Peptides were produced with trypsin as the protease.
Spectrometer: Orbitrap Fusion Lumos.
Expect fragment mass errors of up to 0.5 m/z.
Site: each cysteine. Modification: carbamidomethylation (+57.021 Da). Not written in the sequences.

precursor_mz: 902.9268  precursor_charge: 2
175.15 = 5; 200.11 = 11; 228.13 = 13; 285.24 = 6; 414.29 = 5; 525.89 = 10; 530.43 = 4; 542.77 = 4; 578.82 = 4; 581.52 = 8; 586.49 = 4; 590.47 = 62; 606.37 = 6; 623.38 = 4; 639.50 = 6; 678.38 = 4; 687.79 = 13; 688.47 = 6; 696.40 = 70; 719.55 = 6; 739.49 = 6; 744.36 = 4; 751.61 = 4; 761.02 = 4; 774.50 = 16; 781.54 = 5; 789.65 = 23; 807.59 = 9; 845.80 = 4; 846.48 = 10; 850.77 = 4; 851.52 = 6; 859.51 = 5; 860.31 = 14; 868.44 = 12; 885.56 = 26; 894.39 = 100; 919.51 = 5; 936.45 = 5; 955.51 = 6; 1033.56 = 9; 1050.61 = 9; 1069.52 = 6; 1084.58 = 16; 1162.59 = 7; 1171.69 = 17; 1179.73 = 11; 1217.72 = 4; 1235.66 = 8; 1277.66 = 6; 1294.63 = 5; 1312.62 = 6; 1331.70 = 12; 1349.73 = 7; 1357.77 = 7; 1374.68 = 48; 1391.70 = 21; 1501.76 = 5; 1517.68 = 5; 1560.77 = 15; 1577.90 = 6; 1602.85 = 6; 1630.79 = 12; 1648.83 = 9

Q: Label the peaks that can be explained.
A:
175.15	y1 +R
623.38	y4 +YRE
807.59	y6 +AL
936.45	y7 +E
1050.61	y8 +N
525.89	y8^2+
1179.73	y9 +E
590.47	y9^2+
1294.63	y10 +D
1391.70	y11 +P
696.40	y11^2+
761.02	y12^2+ +E
1577.90	y13 +G
789.65	y13^2+
228.13	b2 +NL
285.24	b3 +G
414.29	b4 +E
1069.52	b10
1501.76	b13 +LYR
1630.79	b14 +E
606.37	y4-NH3
719.55	y5-NH3
919.51	y7-NH3
1033.56	y8-NH3
1162.59	y9-NH3
581.52	y9-H2O^2+
1277.66	y10-NH3
1374.68	y11-NH3
1560.77	y13-NH3
851.52	b8-H2O
200.11	a2
1602.85	a14
894.39	p-H2O^2+

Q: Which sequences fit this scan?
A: {"NLGEPDENEALYRER": "99%"}

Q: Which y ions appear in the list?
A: y1, y4, y6, y7, y8, y9, y10, y11, y12 and y13.

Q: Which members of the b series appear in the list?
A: b2, b3, b4, b10, b13 and b14.

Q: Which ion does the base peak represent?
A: That peak, m/z 894.39, is p-H2O^2+: the whole peptide after loss of water.

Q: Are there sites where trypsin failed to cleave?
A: 1, after R13.